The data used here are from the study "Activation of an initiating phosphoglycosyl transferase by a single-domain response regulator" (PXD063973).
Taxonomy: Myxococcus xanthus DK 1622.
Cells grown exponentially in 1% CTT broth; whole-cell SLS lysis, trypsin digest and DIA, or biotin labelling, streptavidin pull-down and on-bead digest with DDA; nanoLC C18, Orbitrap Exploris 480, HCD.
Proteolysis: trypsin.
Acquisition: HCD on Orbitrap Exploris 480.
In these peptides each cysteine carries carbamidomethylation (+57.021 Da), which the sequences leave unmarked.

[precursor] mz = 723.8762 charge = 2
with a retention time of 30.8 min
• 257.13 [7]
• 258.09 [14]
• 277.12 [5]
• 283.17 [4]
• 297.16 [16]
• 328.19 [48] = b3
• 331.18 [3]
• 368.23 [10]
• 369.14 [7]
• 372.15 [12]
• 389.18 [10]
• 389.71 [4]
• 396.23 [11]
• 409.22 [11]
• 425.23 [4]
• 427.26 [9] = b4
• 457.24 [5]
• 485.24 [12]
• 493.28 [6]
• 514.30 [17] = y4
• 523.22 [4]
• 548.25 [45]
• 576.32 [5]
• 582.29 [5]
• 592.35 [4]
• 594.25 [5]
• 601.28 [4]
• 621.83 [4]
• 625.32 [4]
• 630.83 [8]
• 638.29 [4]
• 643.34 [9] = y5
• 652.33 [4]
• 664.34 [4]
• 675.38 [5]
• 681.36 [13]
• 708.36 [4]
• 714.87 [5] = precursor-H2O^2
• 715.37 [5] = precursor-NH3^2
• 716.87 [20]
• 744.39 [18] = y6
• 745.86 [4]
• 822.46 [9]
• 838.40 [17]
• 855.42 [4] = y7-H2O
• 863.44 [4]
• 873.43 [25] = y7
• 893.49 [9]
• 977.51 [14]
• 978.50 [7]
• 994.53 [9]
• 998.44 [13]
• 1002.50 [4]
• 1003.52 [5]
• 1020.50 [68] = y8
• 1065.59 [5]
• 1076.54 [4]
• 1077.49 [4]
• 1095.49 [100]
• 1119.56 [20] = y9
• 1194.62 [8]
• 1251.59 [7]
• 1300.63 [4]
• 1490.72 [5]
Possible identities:
  DVLVFETEPLER, 99%
Backbone bonds with an ion: 6 of 11
Protein match: Hydrolase, CocE/NonD family (MXAN_3810, Q1D5T1)
Organism: Myxococcus xanthus
Measured neutral mass: 1445.738 Da
Termini: one end was not made by the enzyme